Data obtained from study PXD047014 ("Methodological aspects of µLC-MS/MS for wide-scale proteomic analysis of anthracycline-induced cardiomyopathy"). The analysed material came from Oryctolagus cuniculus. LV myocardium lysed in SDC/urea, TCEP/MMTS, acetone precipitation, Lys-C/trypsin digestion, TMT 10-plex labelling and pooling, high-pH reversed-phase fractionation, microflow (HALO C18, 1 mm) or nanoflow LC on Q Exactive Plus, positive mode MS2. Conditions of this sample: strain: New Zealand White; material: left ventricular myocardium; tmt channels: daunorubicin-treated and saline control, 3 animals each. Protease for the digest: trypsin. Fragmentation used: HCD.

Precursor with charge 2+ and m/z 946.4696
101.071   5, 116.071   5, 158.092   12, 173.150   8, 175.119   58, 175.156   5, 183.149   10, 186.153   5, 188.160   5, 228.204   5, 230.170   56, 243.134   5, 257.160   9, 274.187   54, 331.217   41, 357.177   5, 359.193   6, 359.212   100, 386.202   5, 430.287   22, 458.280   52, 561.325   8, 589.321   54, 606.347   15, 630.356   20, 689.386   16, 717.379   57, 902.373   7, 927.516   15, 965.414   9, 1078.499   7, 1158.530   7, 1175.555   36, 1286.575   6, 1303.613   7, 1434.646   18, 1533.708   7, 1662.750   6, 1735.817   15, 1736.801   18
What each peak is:
y1 +R	175.119
y2 +V	274.187
y6	630.356
y9 +C[+45.9877]GE	965.414
y10 +L	1078.499
y11 +P	1175.555
y12 +Q	1303.613
y13 +M	1434.646
y14 +V	1533.708
b1 +[+229.1629]-E	359.212
b2 +V	458.280
b3 +M	589.321
b4 +Q	717.379
b6 +PL	927.516
y1-17	158.092
y2-17	257.160
y3-17	386.202
y11-17	1158.530
y12-17	1286.575
a1	331.217
a2	430.287
a3	561.325
a4	689.386
int LE	243.134
int EGGL	357.177
imm(Q)	101.071
whole tag	230.170
Best hit: [+229.1629]-EVMQPLC[+45.9877]GEGGLEVR
Confidence: 0.99
Elemental formula: C76[13C]4H135N20[15N]O25S3
Calculated mass: 1890.9205 Da
Error: +2.2 ppm
Protein match: Nestin (NES, G1SFG7)
Protein positions: 996-1010
Precursor neutral mass: 1890.925 Da